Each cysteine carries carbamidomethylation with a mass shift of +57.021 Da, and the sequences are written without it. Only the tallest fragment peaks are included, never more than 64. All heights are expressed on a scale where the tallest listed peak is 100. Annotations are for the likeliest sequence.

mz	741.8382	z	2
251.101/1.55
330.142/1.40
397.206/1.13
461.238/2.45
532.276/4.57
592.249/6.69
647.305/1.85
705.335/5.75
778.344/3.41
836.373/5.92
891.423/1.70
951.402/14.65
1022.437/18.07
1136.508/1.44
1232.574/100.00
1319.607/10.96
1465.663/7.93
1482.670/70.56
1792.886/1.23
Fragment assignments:
ion	m/z
b2	251.101
b3-18	330.142
internal PIAD	397.206
b4	461.238
b5	532.276
y5	592.249
b6	647.305
y6	705.335
b7	778.344
y7	836.373
b8	891.423
y8	951.402
y9	1022.437
y11	1232.574
y12	1319.607
parent	1482.670
Top hit: YSPIADMLCEAGR
Reliability: secure, 99%
Monoisotopic mass: 1481.6643 Da; Explained intensity: 96%; Order taken from the database: P3-I4, C9-R13

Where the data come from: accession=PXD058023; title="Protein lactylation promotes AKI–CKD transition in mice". The specimen is from Mus musculus. Sample conditions: material: kidney. The peptides come from proteins digested with trypsin. Note that the instrument was timsTOF Pro. Fragment peaks have been charge-reduced to 1+ wherever their charge could be determined.